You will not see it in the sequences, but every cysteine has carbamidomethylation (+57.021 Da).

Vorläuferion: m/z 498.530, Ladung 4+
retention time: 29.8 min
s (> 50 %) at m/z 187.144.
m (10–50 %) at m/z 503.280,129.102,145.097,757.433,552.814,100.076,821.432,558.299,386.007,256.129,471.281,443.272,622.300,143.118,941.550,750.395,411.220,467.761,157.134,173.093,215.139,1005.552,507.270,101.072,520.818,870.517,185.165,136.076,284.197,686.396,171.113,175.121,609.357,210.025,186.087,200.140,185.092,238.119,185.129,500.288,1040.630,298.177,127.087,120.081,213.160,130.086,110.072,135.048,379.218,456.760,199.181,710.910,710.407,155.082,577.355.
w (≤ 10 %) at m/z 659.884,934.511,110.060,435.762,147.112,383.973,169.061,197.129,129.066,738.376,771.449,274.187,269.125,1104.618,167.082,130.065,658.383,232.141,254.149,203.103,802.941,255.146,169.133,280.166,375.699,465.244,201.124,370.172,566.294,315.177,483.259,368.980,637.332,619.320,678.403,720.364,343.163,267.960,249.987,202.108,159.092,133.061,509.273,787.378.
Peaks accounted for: 175.121 y1 +R | 232.141 y2 +G | 507.270 y4 +KM(ox) | 622.300 y5 +D | 750.395 y6 +K | 375.699 y6²⁺ | 821.432 y7 +A | 411.220 y7²⁺ | 934.511 y8 +I | 467.761 y8²⁺ | 1005.552 y9 +A | 503.280 y9²⁺ | 1104.618 y10 +V | 552.814 y10²⁺ | 609.357 y11²⁺ +L | 659.884 y12²⁺ +T | 710.407 y13²⁺ +T | 802.941 y15²⁺ +GQ | 173.093 b2 +AT | 315.177 y3-CH4SO | 443.272 y4-CH4SO | 558.299 y5-CH4SO | 686.396 y6-CH4SO | 757.433 y7-CH4SO | 379.218 y7-CH4SO²⁺ | 870.517 y8-CH4SO | 435.762 y8-CH4SO²⁺ | 941.550 y9-CH4SO | 471.281 y9-CH4SO²⁺ | 1040.630 y10-CH4SO | 520.818 y10-CH4SO²⁺ | 577.355 y11-CH4SO²⁺ | 678.403 y13-CH4SO²⁺ | 155.082 b2-H2O | 256.129 b3-H2O | 145.097 a2 | 284.197 int(LVA) | 101.072 imm. Q | 710.910 y13²⁺ isotope
Possible identities:
* ATTIGQTTLVAIAKDKM(ox)GR - firm
Molecular formula: C84H151N25O28S
Protein: Nuclear pore membrane glycoprotein 210-like (NUP210L, Q5VU65)
Order taken from the database: A1-T2, T3-I4, G5-Q6, K16-M17

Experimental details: The sample was prepared from Homo sapiens. Sample details: material: ejaculated spermatozoa. The peptides come from proteins digested with trypsin. Fragmentation was carried out by HCD.